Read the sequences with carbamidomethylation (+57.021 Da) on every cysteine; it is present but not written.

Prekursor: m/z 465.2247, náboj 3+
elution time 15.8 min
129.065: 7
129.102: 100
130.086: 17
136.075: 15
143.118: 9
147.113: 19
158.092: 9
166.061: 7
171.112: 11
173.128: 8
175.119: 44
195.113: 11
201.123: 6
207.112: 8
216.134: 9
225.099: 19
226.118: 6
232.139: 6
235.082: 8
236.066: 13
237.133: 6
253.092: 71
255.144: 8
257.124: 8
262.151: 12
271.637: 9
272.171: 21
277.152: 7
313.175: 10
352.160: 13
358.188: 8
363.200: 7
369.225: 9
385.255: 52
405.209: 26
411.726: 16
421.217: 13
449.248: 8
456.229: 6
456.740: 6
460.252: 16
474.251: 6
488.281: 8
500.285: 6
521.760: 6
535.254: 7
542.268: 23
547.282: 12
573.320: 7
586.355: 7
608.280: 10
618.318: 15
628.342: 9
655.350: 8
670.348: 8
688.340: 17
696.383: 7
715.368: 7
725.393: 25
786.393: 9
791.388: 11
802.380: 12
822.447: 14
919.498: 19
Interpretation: N[+0.9840]HVAGQMLHGGGSK
Probability correct: 0.98
Other contenders: nothing close
Chemical formula: C57H92N20O19S | Precursor error: -3.3 ppm | Intensity explained: 40% | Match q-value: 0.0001 | Protein match: Carnitine O-acetyltransferase (Crat, P47934) | Organism: Mus musculus | Residues whose order the peaks leave open: N1-H2, A4-Q6, G10-S13
Labelled peaks:
  129.10 y1-H2O
  130.09 y1-NH3
  147.11 y1
  216.13 y2-H2O
  225.10 a2
  235.08 b2-H2O
  236.07 b2-NH3
  253.09 b2
  257.12 internal AGQ
  271.64 y6(2+)
  352.16 b3
  405.21 y5
  521.76 y11(2+)
  542.27 y6
  608.28 b6
  655.35 y7
  786.39 y8

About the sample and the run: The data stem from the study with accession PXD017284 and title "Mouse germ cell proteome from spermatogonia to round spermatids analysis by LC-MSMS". Species sampled: Mus musculus. The sample: material: male germ cells; time: round spermatids; fraction: fraction 1. Proteins were proteolysed with trypsin. The measurements used Q Exactive HF as the mass spectrometer and HCD for fragmentation.